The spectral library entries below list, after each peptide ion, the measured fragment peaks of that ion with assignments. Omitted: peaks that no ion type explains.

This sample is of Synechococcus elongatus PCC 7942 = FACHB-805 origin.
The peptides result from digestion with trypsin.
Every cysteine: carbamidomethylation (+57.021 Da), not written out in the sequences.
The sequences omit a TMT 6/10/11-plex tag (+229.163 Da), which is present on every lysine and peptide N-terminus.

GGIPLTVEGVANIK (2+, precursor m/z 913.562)
183.149 (rel. 162) [int IP-CO]
211.144 (rel. 103) [int IP]
230.170 (rel. 642) [intact tag]
287.192 (rel. 99) [b1]
294.181 (rel. 78) [int PLT-H2O]
312.192 (rel. 78) [int PLT]
316.219 (rel. 119) [a2]
344.213 (rel. 711) [b2]
376.276 (rel. 419) [y1]
429.302 (rel. 941) [a3]
457.297 (rel. 999) [b3]
489.360 (rel. 198) [y2]
554.350 (rel. 45) [b4]
597.325 (rel. 45) [int PLTVEG]
603.403 (rel. 190) [y3]
639.439 (rel. 76) [a5]
667.434 (rel. 178) [b5]
674.440 (rel. 254) [y4]
750.470 (rel. 51) [b6-H2O]
768.482 (rel. 158) [b6]
830.530 (rel. 191) [y6]
867.550 (rel. 61) [b7]
905.057 (rel. 72) [precursor-NH3++]
959.573 (rel. 149) [y7]
996.595 (rel. 103) [b8]
1053.615 (rel. 80) [b9]
1058.642 (rel. 90) [y8]
1152.684 (rel. 57) [b10]
1153.685 (rel. 68) [b10 isotope]
1159.689 (rel. 83) [y9]
1160.692 (rel. 106) [y9 isotope]
1337.760 (rel. 50) [b12]
1338.767 (rel. 63) [b12 isotope]
1352.809 (rel. 38) [y11-NH3]
1353.803 (rel. 38) [y11-NH3 isotope]
1369.828 (rel. 226) [y11]
Confidence: very high

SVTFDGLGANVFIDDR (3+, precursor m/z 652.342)
112.087 (rel. 45) [imm(R-NH3)]
120.081 (rel. 515) [imm(F)]
143.118 (rel. 70) [int GL-CO]
158.093 (rel. 86) [y1-NH3]
171.113 (rel. 54) [int GL]
175.119 (rel. 568) [y1]
186.088 (rel. 64) [int AN]
186.124 (rel. 107) [int NV-CO]
214.119 (rel. 62) [int NV]
228.134 (rel. 33) [int GLG]
230.171 (rel. 346) [intact tag]
243.109 (rel. 103) [int GAN]
263.103 (rel. 96) [int FD]
273.120 (rel. 81) [y2-NH3]
290.146 (rel. 644) [y2]
317.203 (rel. 120) [b1]
342.178 (rel. 42) [int GANV]
388.146 (rel. 67) [y3-NH3]
388.276 (rel. 75) [a2]
405.173 (rel. 126) [y3]
416.271 (rel. 226) [b2]
466.240 (rel. 33) [y8-H2O++]
499.308 (rel. 109) [b3-H2O]
517.319 (rel. 447) [b3]
518.257 (rel. 130) [y4]
636.393 (rel. 61) [a4]
646.380 (rel. 34) [b4-H2O]
664.387 (rel. 150) [b4]
665.326 (rel. 460) [y5]
764.394 (rel. 125) [y6]
779.414 (rel. 416) [b5]
836.436 (rel. 999) [b6]
861.411 (rel. 46) [y7-NH3]
878.437 (rel. 164) [y7]
921.524 (rel. 68) [a7]
949.470 (rel. 39) [y8]
949.522 (rel. 51) [b7]
1077.581 (rel. 37) [b9]
Confidence: very high

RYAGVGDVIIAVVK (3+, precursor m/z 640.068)
136.076 (rel. 32) [imm(Y)]
157.134 (rel. 32) [int IA-CO]
185.129 (rel. 41) [int IA]
199.181 (rel. 27) [int II-CO]
227.176 (rel. 28) [int II]
230.170 (rel. 223) [intact tag]
376.276 (rel. 334) [y1]
474.759 (rel. 999) [b7++]
475.345 (rel. 343) [y2]
524.294 (rel. 250) [b8++]
574.413 (rel. 230) [y3]
580.836 (rel. 195) [b9++]
637.379 (rel. 72) [b10++]
645.450 (rel. 336) [y4]
660.367 (rel. 32) [b4-NH3]
672.896 (rel. 34) [b11++]
758.534 (rel. 139) [y5]
931.485 (rel. 49) [b7-NH3]
948.511 (rel. 343) [b7]
1019.586 (rel. 21) [a8]
1047.579 (rel. 158) [b8]
1132.668 (rel. 62) [a9]
1160.663 (rel. 96) [b9]
Confidence: very high